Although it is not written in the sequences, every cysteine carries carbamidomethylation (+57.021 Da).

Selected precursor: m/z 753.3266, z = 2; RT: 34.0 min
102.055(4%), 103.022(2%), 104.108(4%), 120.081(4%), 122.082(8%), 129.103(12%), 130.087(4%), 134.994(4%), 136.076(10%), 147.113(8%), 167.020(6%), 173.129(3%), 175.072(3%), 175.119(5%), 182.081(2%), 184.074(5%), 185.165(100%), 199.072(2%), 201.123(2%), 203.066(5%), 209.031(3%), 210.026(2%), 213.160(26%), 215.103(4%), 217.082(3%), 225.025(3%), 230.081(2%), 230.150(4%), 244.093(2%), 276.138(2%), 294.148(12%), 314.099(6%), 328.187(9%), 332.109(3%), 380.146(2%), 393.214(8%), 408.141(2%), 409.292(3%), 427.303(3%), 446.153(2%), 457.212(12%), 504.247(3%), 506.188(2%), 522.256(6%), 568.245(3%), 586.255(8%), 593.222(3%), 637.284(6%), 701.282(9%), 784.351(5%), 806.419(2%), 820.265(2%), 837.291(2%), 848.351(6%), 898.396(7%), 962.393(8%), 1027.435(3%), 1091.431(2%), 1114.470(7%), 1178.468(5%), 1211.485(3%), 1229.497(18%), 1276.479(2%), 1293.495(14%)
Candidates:
  LVDSENFDEYM(ox)K, probability 99%
Modifications: oxidation on M11 | Calculated monoisotopic mass: 1504.6392 Da | Mass error: -0.4 ppm | Intensity explained: 83% | Backbone bonds with an ion: 10 of 11 | Neutral mass: 1504.639 Da
Fragment annotation: 102.055 (imm E), 120.081 (imm F), 129.103 (y1-H2O), 130.087 (y1-NH3), 136.076 (imm Y), 147.113 (y1), 175.072 (internal DS-CO), 185.165 (a2), 199.072 (internal SE-H2O), 203.066 (internal DS), 213.160 (b2), 215.103 (internal VD), 217.082 (internal SE), 230.150 (y2-CH4SO), 244.093 (internal EN), 276.138 (y2-H2O), 294.148 (y2), 314.099 (internal DSE-H2O), 328.187 (b3), 332.109 (internal DSE), 393.214 (y3-CH4SO), 408.141 (internal DEY), 446.153 (internal DSEN), 457.212 (y3), 506.188 (internal ENFD), 522.256 (y4-CH4SO), 568.245 (y4-H2O), 586.255 (y4), 637.284 (y5-CH4SO), 701.282 (y5), 784.351 (y6-CH4SO), 848.351 (y6), 898.396 (y7-CH4SO), 962.393 (y7), 1027.435 (y8-CH4SO), 1091.431 (y8), 1114.470 (y9-CH4SO), 1178.468 (y9), 1229.497 (y10-CH4SO), 1276.479 (y10-NH3), 1293.495 (y10)

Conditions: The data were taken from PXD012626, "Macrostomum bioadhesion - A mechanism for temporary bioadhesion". The analysed material came from Macrostomum lignano. The sample: strain: DV1. For digestion, trypsin was used. These are HCD spectra acquired on Q Exactive.